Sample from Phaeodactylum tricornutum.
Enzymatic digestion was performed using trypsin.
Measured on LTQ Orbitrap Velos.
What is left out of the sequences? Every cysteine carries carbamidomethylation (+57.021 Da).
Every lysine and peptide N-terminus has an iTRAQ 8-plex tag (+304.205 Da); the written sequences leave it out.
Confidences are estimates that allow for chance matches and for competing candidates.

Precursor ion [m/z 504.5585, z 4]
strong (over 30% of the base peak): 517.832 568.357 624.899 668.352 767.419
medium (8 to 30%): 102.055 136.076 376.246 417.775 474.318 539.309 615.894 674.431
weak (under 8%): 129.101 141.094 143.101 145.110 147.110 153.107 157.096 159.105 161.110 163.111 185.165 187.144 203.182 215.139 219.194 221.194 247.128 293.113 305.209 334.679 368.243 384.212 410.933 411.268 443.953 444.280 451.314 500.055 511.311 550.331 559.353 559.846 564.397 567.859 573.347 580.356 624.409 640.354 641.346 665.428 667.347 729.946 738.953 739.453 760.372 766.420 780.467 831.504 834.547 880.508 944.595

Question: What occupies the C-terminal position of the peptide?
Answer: Lysine, symbol K.

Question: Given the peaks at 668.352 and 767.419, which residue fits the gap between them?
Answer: Measured gap 99.067 versus residue mass 99.068: a match to valine (V).

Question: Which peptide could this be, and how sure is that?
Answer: AYEVLTSIVQRK
Reliability: 0.99
Could also be: n/a

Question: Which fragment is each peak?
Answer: immonium E 102.055, immonium Y 136.076, int LT-28 187.144, int LT 215.139, int YE 293.113, intact tag 305.209, y3^2 368.243, b1 376.246, y4^2 417.775, y1 451.314, y5^2 474.318, p-18^4 500.055, a2 511.311, y6^2 517.832, b2 539.309, y7-18^2 559.353, y7-17^2 559.846, y7^2 568.357, y8-18^2 615.894, y8^2 624.899, a3 640.354, y9-18^2 665.428, b3 668.352, y9^2 674.431, y10-18^2 729.946, y10^2 738.953, y10^2 M+1 739.453, b4 767.419, y4 834.547, b5 880.508